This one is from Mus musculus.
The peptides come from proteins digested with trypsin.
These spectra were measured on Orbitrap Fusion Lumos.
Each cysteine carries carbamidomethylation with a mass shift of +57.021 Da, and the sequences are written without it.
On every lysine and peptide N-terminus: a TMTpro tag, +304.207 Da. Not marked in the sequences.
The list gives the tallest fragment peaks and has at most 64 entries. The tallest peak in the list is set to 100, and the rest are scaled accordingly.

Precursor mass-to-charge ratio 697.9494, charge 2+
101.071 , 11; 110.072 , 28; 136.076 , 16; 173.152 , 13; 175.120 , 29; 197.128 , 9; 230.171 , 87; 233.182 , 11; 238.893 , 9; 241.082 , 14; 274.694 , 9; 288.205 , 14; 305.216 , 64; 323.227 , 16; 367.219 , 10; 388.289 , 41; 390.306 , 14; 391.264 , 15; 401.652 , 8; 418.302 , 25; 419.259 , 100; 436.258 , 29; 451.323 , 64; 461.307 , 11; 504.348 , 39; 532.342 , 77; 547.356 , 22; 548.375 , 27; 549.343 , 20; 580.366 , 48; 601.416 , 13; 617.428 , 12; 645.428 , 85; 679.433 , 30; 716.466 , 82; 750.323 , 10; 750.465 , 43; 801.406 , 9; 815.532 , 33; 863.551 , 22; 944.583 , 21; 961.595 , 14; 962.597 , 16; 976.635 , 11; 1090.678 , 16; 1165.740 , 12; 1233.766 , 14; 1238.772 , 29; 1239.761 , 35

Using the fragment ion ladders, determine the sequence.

Precursor m/z 697.9494 at 2+ works out to 1393.884 Da neutral mass.

y ions, from the C-terminus, starting at water plus a proton (19.018):
y1 451.323: +432.305 = K(+304.21)
y2 580.366: +129.043 = E
y3 679.433: +99.067 = V
y4 750.465: +71.032 = A
y5 863.551: +113.086 = L/I
y6 976.635: +113.084 = L/I
Subtract the last y ion from the whole peptide (MH+): 418.26 = N with the terminal +304.21

b series, read from the N-terminus, beginning at a proton (1.007):
b1 419.259: +418.252 = N with the terminal +304.21
b2 532.342: +113.083 = L/I
b3 645.428: +113.086 = L/I
b4 716.466: +71.038 = A
b5 815.532: +99.066 = V
b6 944.583: +129.051 = E
Beyond the last b ion, up to the whole peptide (MH+, less water): 432.30 = K(+304.21)

Spectrum assigned to NILAVEK (calc. 1393.879 Da). Telling L from I takes more than these masses.

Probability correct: 99%
Ions assigned:
| m/z | ion |
|---|---|
| 419.259 | b1 |
| 645.428 | b3 |
| 716.466 | b4 |
| 532.342 | b2 |
| 305.216 | tag ion |
| 451.323 | y1 |
| 580.366 | y2 |
| 750.465 | y4 |
| 504.348 | a2 |
| 815.532 | b5 |
| 679.433 | y3 |
| 863.551 | y5 |
| 944.583 | b6 |
| 391.264 | a1 |
| 617.428 | a3 |
| 976.635 | y6 |
| 367.219 | y4-17^2+ |